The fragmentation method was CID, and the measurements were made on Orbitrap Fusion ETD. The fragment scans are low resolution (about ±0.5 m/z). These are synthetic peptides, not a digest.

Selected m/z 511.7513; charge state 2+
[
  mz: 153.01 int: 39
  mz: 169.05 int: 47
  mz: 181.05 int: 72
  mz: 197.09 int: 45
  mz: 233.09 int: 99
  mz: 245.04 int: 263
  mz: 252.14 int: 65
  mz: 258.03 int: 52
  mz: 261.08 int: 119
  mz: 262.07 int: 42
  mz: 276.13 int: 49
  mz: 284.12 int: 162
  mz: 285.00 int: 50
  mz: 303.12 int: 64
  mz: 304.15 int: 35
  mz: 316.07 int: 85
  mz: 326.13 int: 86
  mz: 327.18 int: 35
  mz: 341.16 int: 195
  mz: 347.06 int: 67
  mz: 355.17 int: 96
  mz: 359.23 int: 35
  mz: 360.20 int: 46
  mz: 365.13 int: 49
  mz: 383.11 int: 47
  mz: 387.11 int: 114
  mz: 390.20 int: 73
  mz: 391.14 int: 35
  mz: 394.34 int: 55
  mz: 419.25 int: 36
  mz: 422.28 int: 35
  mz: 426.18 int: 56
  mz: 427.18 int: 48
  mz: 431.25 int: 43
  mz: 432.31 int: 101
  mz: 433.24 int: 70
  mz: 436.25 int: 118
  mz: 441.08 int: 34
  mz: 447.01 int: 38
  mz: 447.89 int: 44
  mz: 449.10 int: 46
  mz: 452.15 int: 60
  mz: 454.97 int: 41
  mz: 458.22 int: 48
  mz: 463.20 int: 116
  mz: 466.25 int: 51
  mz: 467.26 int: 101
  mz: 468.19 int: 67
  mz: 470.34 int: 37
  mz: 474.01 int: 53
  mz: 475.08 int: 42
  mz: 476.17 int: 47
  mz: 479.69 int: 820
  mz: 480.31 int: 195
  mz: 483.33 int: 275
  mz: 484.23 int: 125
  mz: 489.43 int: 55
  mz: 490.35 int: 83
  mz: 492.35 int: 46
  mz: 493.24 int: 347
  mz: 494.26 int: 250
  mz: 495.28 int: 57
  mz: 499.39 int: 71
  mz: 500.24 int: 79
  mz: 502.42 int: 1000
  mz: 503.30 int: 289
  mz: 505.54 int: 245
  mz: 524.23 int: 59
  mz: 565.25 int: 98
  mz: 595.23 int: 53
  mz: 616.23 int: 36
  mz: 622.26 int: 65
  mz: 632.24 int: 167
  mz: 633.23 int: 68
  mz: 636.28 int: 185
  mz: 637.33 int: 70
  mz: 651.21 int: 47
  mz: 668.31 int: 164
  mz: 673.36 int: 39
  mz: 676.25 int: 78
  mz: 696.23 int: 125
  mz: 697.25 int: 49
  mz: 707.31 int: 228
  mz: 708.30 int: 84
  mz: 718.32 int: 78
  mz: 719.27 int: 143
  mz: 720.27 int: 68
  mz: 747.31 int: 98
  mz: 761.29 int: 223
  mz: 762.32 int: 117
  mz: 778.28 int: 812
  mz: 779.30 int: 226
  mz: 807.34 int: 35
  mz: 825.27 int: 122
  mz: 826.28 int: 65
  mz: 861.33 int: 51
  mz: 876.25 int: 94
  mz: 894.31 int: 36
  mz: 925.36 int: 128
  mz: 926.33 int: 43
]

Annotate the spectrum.
276.13 → y2+ +EK
347.06 → y3+ +A
494.26 → y4+ +F
565.25 → y5+ +A
636.28 → y6+ +A
707.31 → y7+ +A
778.28 → y8+ +A
925.36 → y9+ +M(+15.99)
463.20 → y9++
245.04 → b2+ +PM(+15.99)
316.07 → b3+ +A
387.11 → b4+ +A
458.22 → b5+ +A
676.25 → b7+ +AF
747.31 → b8+ +A
876.25 → b9+ +E
476.17 → y4-H2O+
761.29 → y8-NH3+
719.27 → a8+
502.42 → p-H2O++
495.28 → y4+ M+1
637.33 → y6+ M+1
708.30 → y7+ M+1
762.32 → y8-NH3+ M+1
779.30 → y8+ M+1
926.33 → y9+ M+1

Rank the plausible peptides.
- PM(+15.99)AAAAFAEK	99%

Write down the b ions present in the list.
b2, b3, b4, b5, b7, b8 and b9.

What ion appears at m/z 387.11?
m/z 387.11 is assigned as b4+, that is, the first 4 residues (PMAA), charge 1+.

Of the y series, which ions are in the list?
y2, y3, y4, y5, y6, y7, y8 and y9.

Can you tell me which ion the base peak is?
For m/z 502.42, the assignment is p-H2O++: the whole peptide after loss of water.